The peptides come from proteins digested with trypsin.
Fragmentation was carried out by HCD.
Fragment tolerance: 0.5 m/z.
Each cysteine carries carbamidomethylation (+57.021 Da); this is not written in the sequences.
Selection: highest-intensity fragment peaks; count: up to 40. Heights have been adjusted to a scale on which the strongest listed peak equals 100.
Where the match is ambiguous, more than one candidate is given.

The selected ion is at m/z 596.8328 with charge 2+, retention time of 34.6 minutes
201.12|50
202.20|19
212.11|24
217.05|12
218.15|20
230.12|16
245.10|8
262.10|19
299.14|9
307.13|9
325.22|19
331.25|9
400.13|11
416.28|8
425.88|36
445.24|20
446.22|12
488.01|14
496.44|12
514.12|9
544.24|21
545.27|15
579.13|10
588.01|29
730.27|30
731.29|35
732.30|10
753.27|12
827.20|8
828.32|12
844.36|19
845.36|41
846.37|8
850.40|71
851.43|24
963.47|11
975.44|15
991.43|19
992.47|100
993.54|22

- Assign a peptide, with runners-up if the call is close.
  QTIPSSYVGLK
How sure: 99%
Runners-up: none close

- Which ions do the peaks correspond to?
  212.11 b2-H2O, 230.12 b2, 299.14 y3-H2O, 325.22 b3-H2O, 416.28 y4, 425.88 y8²⁺, 579.13 y5, 588.01 precursor-H2O²⁺, 753.27 y7, 850.40 y8, 851.43 y8 M+1, 963.47 y9